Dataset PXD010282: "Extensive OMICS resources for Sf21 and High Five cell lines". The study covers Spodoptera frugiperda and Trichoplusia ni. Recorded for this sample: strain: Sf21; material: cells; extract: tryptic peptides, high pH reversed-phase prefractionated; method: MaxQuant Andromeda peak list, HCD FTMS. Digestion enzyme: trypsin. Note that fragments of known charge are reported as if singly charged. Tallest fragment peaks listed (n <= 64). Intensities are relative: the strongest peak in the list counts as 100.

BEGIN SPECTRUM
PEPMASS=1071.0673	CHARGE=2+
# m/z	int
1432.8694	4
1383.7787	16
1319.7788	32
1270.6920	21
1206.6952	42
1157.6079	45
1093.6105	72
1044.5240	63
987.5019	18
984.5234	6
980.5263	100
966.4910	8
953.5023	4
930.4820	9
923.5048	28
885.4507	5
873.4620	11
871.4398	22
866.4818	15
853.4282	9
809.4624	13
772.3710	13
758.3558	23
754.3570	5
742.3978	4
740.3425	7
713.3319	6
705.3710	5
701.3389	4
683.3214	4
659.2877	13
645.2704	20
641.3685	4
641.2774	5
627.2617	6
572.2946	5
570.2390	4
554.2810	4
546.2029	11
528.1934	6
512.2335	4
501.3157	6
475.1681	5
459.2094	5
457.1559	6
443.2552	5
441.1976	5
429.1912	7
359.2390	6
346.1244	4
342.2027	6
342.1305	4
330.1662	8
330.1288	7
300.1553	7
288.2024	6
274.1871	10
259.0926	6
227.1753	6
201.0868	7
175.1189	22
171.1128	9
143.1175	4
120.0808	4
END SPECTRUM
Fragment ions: y1 +R (175.1189) | y2 +I (288.2024) | y3 +A (359.2390) | y5 +AA (501.3157) | y7 +GM[Oxidation] (705.3710) | y9 +PA (873.4620) | y10 +G (930.4820) | y11 +G (987.5019) | y12 +G (1044.5240) | y13 +I (1157.6079) | y14 +I (1270.6920) | y15 +L (1383.7787) | b2 +VA (171.1128) | b3 +E (300.1553) | b6 +ETD (645.2704) | b7 +I (758.3558) | b8 +L (871.4398) | b9 +I (984.5234) | y7-CH4SO (641.3685) | y9-CH4SO (809.4624) | y10-CH4SO (866.4818) | y11-CH4SO (923.5048) | y12-CH4SO (980.5263) | y13-CH4SO (1093.6105) | y14-CH4SO (1206.6952) | y15-CH4SO (1319.7788) | y16-CH4SO (1432.8694) | b5-H2O (512.2335) | b6-H2O (627.2617) | b7-H2O (740.3425) | b8-H2O (853.4282) | a2 (143.1175) | int(AE) (201.0868) | int(IL) (227.1753) | int(EE) (259.0926) | int(AEE) (330.1288) | int(TDI) (330.1662) | int(DIL) (342.2027) | int(ETD) (346.1244) | int(TDIL) (443.2552) | int(ETDI) (459.2094) | int(EETD) (475.1681)
Best hit: VAEETDILIIGGGPAGM[Oxidation]AAAIR
Conf.: 0.99
Alternative assignments: none found
Molecular formula: C92H157N25O31S | Error: +0.1 ppm | Matched intensity: 84% | Backbone bonds with an ion: 15 of 21 | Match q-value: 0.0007 | Order taken from the database: V1-A2, E4-D6, P14-A15, G16-M17